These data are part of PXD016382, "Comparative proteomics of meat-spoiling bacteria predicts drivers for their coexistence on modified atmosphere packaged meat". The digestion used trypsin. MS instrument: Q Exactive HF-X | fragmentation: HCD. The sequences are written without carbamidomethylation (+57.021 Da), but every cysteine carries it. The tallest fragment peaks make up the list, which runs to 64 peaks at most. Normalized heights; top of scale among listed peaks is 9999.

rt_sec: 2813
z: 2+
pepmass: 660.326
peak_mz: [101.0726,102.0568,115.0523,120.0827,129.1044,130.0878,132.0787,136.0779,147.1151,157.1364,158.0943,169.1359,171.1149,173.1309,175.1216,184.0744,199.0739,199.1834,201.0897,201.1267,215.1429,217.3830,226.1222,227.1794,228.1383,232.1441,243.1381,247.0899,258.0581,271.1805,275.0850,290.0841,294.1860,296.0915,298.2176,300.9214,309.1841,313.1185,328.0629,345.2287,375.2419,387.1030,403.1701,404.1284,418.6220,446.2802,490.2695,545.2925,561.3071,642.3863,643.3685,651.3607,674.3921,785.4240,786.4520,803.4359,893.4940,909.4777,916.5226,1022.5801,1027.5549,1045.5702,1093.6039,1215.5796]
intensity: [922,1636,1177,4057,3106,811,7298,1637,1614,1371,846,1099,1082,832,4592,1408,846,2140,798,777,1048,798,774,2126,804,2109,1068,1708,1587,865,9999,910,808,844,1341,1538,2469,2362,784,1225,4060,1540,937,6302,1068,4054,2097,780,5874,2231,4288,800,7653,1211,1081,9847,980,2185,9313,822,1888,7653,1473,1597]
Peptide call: NCELELDTLGR, probability 99%
Elemental formula: C53H90N16O21S
Order taken from the database: N1-C2
Fragment ions: imm E (102.0568); y1-NH3 (158.0943); int(LG) (171.1149); y1 (175.1216); int(TL) (215.1429); y2 (232.1441); int(EL) (243.1381); a2 (247.0899); b2-NH3 (258.0581); b2 (275.0850); int(CE) (290.0841); y3 (345.2287); b3-NH3 (387.1030); int(CEL) (403.1701); b3 (404.1284); y4 (446.2802); y5 (561.3071); y6 (674.3921); y7-H2O (785.4240); y7 (803.4359); y8 (916.5226); y9-H2O (1027.5549); y9 (1045.5702)